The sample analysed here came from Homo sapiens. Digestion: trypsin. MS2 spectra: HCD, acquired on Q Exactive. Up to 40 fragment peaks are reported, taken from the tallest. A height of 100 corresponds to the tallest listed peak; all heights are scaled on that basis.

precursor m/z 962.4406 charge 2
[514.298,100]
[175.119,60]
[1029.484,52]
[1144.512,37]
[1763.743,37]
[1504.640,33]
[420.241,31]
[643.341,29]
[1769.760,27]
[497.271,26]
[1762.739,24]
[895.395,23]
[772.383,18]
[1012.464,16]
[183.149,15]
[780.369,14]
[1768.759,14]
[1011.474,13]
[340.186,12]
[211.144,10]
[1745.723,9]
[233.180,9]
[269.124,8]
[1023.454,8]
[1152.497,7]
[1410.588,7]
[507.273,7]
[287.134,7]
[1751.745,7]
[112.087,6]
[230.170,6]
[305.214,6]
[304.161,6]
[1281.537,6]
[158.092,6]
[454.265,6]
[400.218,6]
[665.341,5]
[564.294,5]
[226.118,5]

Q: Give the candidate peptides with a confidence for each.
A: [+304.2071]-DSGTDDQEEEPLER
Reliability: almost certain, 99%
Other possibilities: none found

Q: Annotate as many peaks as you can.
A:
* 175.119 = y1
* 304.161 = y2
* 514.298 = y4
* 643.341 = y5
* 772.383 = y6
* 1029.484 = y8
* 1144.512 = y9
* 1504.640 = y13
* 420.241 = b1
* 507.273 = b2
* 564.294 = b3
* 665.341 = b4
* 780.369 = b5
* 895.395 = b6
* 1023.454 = b7
* 1152.497 = b8
* 1281.537 = b9
* 1410.588 = b10
* 158.092 = y1-NH3
* 287.134 = y2-NH3
* 400.218 = y3-NH3
* 497.271 = y4-NH3
* 1011.474 = y8-H2O
* 1012.464 = y8-NH3
* 183.149 = int. PL-CO
* 211.144 = int. PL
* 340.186 = int. EPL
* 112.087 = R-NH3 immonium
* 305.214 = tag ion

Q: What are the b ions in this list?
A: b1, b2, b3, b4, b5, b6, b7, b8, b9 and b10.

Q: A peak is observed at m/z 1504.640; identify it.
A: The ion y13 accounts for m/z 1504.640: the last 13 residues (SGTDDQEEEPLER), charge 1+.